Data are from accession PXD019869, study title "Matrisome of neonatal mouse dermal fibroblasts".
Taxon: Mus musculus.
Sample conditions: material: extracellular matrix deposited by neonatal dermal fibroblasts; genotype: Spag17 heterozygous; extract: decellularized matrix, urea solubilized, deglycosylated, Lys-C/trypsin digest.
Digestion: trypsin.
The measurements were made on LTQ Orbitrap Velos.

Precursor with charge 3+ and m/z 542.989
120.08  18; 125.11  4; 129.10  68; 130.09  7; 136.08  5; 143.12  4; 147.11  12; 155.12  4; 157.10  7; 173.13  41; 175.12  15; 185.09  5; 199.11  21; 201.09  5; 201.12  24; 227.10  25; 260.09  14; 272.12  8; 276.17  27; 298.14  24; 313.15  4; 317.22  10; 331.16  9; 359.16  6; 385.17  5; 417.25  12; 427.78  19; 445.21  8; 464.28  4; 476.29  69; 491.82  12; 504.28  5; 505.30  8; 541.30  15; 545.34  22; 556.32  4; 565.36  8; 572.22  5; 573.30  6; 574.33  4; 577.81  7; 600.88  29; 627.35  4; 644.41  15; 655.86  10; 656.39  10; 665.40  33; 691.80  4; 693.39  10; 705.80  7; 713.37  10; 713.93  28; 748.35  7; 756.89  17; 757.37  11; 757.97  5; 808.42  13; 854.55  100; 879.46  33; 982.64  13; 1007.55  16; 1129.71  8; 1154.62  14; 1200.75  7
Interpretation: ISPEAFKPLVKLER
ID confidence: 99%
Mods: none
Formula: C76H127N19O20
Matched intensity: 64%
Bonds covered: 11 of 13
Protein's organism: Mus musculus
Annotated peaks: 120.08 -> imm(F) | 157.10 -> internal SP-28 | 173.13 -> a2 | 175.12 -> y1 | 185.09 -> internal SP | 199.11 -> internal PE-28 | 201.09 -> internal EA | 201.12 -> b2 | 227.10 -> internal PE | 276.17 -> internal FK | 298.14 -> internal PEA | 385.17 -> internal SPEA | 417.25 -> y3 | 427.78 -> y7^2 | 445.21 -> internal PEAF | 476.29 -> y12^3 | 491.82 -> y8^2 | 505.30 -> y13^3 | 545.34 -> y4 | 565.36 -> y9^2 | 573.30 -> internal PEAFK | 600.88 -> y10^2 | 644.41 -> y5 | 656.39 -> y11-18^2 | 665.40 -> y11^2 | 713.93 -> y12^2 | 854.55 -> y7 | 982.64 -> y8 | 1129.71 -> y9 | 1200.75 -> y10
Looks chimeric with: LSDGVFKADTFQGLK, charge 3, m/z 542.62; its peaks: 147.11 -> y1 | 317.22 -> y3 | 693.39 -> y6 | 808.42 -> y7 | 879.46 -> y8 | 1007.55 -> y9 | 1154.62 -> y10